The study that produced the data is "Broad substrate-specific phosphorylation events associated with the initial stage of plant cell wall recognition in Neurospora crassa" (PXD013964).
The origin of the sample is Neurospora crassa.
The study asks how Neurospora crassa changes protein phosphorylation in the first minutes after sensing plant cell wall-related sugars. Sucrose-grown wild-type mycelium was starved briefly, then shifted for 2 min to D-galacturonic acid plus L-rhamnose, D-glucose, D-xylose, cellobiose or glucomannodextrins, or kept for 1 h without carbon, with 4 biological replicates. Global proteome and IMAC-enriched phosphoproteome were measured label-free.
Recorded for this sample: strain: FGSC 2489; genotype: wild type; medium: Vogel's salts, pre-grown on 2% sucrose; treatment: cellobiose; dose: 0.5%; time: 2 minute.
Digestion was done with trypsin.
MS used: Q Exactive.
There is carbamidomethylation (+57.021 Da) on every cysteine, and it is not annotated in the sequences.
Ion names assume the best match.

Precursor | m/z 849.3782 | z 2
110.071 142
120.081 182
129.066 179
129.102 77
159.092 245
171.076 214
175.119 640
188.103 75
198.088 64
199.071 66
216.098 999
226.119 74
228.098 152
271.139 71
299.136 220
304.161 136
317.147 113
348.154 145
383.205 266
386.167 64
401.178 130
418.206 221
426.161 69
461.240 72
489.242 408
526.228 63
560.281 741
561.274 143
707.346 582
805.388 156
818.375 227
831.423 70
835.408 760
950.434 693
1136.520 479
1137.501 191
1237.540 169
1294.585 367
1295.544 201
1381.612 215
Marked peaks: y1 = 175.119, y2 = 304.161, y3 = 418.206, y4 = 489.242, y5 = 560.281, y6 = 707.346, y7 = 835.408, y8 = 950.434, y9 = 1136.520, y11 = 1294.585, y12 = 1381.612, b2 = 216.098, b3 = 317.147, y3-NH3 = 401.178, y7-NH3 = 818.375, b2-H2O = 198.088, b2-NH3 = 199.071, b3-H2O = 299.136, b4-H2O = 386.167, a2 = 188.103, F immonium = 120.081, W immonium = 159.092
Match: TNTSGTWDQFAANER 99%
Calculated monoisotopic mass: 1696.7441 Da; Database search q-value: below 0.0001; Protein match: LsmAD domain-containing protein (NCU05400, Q1K8R9); Location: 224-238; Protein's organism: Neurospora crassa; Observed mass: 1696.742 Da; Residues whose order the peaks leave open: T1-N2, G5-T6